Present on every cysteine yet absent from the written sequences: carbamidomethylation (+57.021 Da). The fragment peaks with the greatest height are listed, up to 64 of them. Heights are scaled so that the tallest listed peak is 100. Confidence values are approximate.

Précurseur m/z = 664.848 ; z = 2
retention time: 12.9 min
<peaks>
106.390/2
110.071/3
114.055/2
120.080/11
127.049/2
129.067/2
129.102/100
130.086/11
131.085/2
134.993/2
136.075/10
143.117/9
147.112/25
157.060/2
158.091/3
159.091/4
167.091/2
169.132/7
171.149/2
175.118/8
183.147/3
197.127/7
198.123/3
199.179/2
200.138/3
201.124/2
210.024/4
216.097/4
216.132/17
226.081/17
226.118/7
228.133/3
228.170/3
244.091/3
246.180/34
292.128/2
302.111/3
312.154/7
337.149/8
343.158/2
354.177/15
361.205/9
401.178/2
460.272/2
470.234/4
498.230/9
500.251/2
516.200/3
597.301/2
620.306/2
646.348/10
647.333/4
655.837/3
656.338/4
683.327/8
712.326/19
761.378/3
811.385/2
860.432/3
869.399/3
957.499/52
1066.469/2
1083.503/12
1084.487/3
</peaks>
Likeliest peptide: (+27.99)-QSKPVDWVDVK
Posterior probability: 0.85
Alternative assignments: -
PTMs: formylation on the N-terminus | Monoisotopic mass: 1327.6772 Da | Bonds covered: 9 of 10 | Species: Dictyostelium discoideum | Neutral mass: 1327.681 Da | Order not shown by the fragments: P4-V5
Interpreted peaks:
m/z 129.067: a1
m/z 129.102: y1-H2O
m/z 130.086: y1-NH3
m/z 147.112: y1
m/z 157.060: b1
m/z 159.091: immonium W
m/z 169.132: PV-CO internal
m/z 197.127: PV internal
m/z 198.123: SK-H2O internal
m/z 216.097: a2
m/z 216.132: SK internal
m/z 226.081: b2-H2O
m/z 228.170: y2-H2O
m/z 244.091: b2
m/z 246.180: y2
m/z 302.111: DW internal
m/z 312.154: PVD internal
m/z 354.177: b3-H2O
m/z 361.205: y3
m/z 401.178: VDW internal
m/z 460.272: y4
m/z 498.230: PVDW internal
m/z 597.301: PVDWV internal
m/z 646.348: y5
m/z 655.837: precursor-H2O^2+
m/z 656.338: precursor-H2O^2+ isotope
m/z 683.327: b6
m/z 712.326: PVDWVD internal
m/z 761.378: y6
m/z 869.399: b7
m/z 957.499: y8
m/z 1066.469: b9-NH3
m/z 1083.503: b9

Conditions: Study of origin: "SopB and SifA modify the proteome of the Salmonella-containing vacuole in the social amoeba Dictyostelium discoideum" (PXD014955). Species in the dataset: Dictyostelium discoideum and Salmonella enterica subsp. enterica serovar Typhimurium str. 14028S. Experimental condition: fraction: gel slice 5. Protease for the digest: trypsin. Fragmentation by HCD; spectra measured on Q Exactive.